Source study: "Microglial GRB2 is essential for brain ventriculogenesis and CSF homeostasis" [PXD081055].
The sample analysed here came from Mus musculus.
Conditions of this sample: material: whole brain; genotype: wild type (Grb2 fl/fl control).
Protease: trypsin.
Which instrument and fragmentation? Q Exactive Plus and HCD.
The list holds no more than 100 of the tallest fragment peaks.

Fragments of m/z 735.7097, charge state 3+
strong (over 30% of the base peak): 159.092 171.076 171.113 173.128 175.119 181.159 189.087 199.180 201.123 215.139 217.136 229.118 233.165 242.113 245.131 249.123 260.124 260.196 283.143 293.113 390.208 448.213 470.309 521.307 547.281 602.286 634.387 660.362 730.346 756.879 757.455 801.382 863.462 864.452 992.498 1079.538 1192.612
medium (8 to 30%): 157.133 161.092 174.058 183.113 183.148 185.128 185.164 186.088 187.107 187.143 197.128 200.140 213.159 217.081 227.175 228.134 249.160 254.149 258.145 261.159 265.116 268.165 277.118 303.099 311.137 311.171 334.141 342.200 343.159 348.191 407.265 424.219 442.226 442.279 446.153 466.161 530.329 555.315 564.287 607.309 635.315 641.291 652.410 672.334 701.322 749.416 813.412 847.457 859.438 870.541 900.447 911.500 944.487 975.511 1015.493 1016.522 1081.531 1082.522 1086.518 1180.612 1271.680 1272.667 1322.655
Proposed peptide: MLIGMVDVIFADVAQPDQSR (secure, 99%)
Monoisotopic mass: 2204.0970 Da
Precursor error: +4.7 ppm
Explained intensity: 16%
Protein match: RNA 2'-O-methyltransferase FBLL1 (Fbll1, Q80WS3)
Position in protein: 219-238
Taxon: Mus musculus
Stretches of unproven order: M1-L2, I3-V8, I9-F10, A11-D12, P16-D17, Q18-S19
Annotation: 175.119 y1; 217.136 a2; 245.131 b2; 390.208 y3; 602.286 y5; 730.346 y6; 801.382 y7; 859.438 b8; 900.447 y8; 1086.518 y10
Another precursor seems to contribute: STAISLFYELSENDLNFIK (3+), giving 189.087 b2; 260.124 b3; 260.196 y2; 407.265 y3; 521.307 y4; 634.387 y5; 749.416 y6; 863.462 y7; 992.498 y8; 1079.538 y9; 1192.612 y10